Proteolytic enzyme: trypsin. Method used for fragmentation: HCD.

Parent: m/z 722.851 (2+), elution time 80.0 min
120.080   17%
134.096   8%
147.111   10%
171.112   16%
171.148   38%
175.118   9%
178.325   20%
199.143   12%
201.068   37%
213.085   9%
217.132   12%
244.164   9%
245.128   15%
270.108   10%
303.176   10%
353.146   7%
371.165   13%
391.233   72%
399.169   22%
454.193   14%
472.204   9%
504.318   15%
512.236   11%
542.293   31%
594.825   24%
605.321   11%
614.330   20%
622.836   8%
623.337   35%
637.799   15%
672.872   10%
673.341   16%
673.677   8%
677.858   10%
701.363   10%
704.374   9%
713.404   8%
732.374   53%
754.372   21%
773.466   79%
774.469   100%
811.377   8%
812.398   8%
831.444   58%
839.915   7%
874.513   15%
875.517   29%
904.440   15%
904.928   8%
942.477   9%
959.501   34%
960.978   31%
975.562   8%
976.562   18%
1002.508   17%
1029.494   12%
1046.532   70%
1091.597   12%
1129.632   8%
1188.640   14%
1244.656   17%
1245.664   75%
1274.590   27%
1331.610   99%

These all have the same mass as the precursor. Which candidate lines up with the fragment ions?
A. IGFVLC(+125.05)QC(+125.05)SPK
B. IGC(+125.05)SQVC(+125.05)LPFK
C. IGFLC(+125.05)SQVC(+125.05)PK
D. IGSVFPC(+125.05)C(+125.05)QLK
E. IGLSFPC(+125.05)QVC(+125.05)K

B: IGC(+125.05)SQVC(+125.05)LPFK. Number of matched b and y ions: 6 for A, 12 for B, 6 for C, 5 for D and 5 for E.

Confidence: 99%
Annotation: immonium F = 120.080, y1 = 147.111, b2 = 171.112, y3 = 391.233, b3 = 399.169, y4 = 504.318, y9 2+ = 637.799, y5 = 732.374, y6 = 831.444, y7-NH3 = 942.477, y7 = 959.501, y8 = 1046.532, y9 = 1274.590, y10 = 1331.610